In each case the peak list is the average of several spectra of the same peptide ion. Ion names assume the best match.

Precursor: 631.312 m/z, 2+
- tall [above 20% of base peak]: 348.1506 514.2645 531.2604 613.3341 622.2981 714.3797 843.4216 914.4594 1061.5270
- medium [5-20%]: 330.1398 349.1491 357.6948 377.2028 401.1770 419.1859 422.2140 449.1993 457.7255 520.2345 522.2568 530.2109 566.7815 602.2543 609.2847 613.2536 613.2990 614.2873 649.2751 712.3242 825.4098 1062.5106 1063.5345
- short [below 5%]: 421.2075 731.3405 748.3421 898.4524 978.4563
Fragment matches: 330.14 -> b3-H2O, 348.15 -> b3, 349.15 -> b3 13C, 357.69 -> y6++, 377.20 -> y3, 401.18 -> b4-H2O, 419.19 -> b4, 422.21 -> y7++, 449.20 -> int FAET, 457.73 -> y8++, 514.26 -> y4, 522.26 -> y9-H2O++, 530.21 -> b5-H2O, 531.26 -> y9++, 566.78 -> y10++, 613.33 -> y5, 622.30 -> precursor-H2O++, 649.28 -> b6, 714.38 -> y6, 748.34 -> b7, 825.41 -> y7-H2O, 843.42 -> y7, 914.46 -> y8, 1061.53 -> y9
Hits:
* EAFAETVHTTR (0.99)
Calculated monoisotopic mass: 1260.6099 Da
Matched intensity: 87%
Residues whose order the peaks leave open: T9-R11

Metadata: Source organism: Zea mays. Ions fragmented via CID.